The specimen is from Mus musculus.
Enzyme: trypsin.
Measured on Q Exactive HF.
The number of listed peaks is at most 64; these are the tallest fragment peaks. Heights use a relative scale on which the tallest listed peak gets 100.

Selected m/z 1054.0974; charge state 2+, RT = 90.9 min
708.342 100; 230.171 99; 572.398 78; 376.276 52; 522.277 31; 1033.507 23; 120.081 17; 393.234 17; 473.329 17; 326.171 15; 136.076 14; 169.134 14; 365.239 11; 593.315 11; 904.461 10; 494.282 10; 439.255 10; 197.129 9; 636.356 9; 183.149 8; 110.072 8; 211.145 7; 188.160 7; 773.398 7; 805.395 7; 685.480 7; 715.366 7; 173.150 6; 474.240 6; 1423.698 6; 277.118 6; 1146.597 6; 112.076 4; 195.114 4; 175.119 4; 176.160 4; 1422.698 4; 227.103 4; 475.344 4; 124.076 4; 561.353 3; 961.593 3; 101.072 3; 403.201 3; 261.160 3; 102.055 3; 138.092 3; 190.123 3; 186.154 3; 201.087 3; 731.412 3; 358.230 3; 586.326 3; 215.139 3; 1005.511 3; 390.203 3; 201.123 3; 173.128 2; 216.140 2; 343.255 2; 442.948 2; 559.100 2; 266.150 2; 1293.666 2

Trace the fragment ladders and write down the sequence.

Precursor at m/z 1054.0974 and 2+, hence neutral mass 2106.180 Da.

The y series goes from the C-terminus, and its starting value is water plus a proton (19.018):
y1 376.276: +357.258 = K(+229.16)
y2 475.344: +99.068 = V
y3 572.398: +97.054 = P
y4 685.480: +113.082 = L/I
y6 961.593: +276.113 = a gap (could be E + F, in either order)
Beyond the last y ion, up to the whole peptide (MH+): 1145.59 = unidentified residues

b ladder from the N-terminus, baseline proton = 1.007:
b1 393.234: +392.227 = Y with the terminal +229.16
b2 522.277: +129.043 = E
b3 593.315: +71.038 = A
b4 708.342: +115.027 = D
b5 805.395: +97.053 = P
b6 904.461: +99.066 = V
b7 1033.507: +129.046 = E
b8 1146.597: +113.090 = L/I
b9 1293.666: +147.069 = F
b10 1422.698: +129.032 = E

The peptide matched here is [TMT6plex]-YEADPVELFEIPVK[TMT6plex]; its mass is calculated as 2106.165 Da. The steps do not tell L from I, so the letters chosen there are not shown by the ladders.

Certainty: 99%
Labelled peaks:
102.055: E immonium
120.081: F immonium
136.076: Y immonium
169.134: internal PV-CO
183.149: internal IP-CO
197.129: internal PV
201.087: internal EA
211.145: internal IP
230.171: tag ion
261.160: internal LF
277.118: internal FE
326.171: internal PVE
365.239: a(1)
376.276: y(1)
390.203: internal ELF
393.234: b(1)
439.255: internal PVEL
475.344: y(2)
494.282: a(2)
522.277: b(2)
572.398: y(3)
586.326: internal PVELF
593.315: b(3)
685.480: y(4)
708.342: b(4)
715.366: internal PVELFE
805.395: b(5)
904.461: b(6)
961.593: y(6)
1005.511: a(7)
1033.507: b(7)
1146.597: b(8)
1293.666: b(9)
1422.698: b(10)
1423.698: b(10) 13C